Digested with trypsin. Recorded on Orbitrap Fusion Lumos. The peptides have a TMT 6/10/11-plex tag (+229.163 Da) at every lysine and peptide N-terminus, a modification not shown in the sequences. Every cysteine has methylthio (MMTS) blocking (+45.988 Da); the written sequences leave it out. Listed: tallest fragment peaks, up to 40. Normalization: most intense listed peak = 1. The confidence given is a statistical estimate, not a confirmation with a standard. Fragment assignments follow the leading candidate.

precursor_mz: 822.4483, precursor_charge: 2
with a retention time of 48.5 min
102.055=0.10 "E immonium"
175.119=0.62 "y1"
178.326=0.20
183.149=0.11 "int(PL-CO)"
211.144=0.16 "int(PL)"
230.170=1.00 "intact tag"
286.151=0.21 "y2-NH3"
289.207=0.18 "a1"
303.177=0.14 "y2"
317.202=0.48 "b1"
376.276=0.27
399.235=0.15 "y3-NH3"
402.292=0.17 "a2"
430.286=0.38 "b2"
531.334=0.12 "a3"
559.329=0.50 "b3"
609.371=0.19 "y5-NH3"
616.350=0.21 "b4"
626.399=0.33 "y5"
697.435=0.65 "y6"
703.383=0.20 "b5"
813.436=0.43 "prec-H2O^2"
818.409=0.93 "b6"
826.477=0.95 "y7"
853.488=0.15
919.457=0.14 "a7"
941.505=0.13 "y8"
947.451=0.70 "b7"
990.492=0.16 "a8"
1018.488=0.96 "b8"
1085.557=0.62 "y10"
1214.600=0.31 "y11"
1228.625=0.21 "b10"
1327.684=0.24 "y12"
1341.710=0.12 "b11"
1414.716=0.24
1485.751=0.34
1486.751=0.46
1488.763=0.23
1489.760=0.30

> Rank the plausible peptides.
SLEGSDEAPLLQR (firm)

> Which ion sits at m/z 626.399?
Peak at m/z 626.399, assigned y5: the last 5 residues (PLLQR), charge 1+.

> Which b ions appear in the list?
b1, b2, b3, b4, b5, b6, b7, b8, b10 and b11.

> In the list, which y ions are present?
y1, y2, y5, y6, y7, y8, y10, y11 and y12.

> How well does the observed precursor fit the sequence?
Using the theoretical m/z of 822.4437, one obtains an error of +5.6 ppm.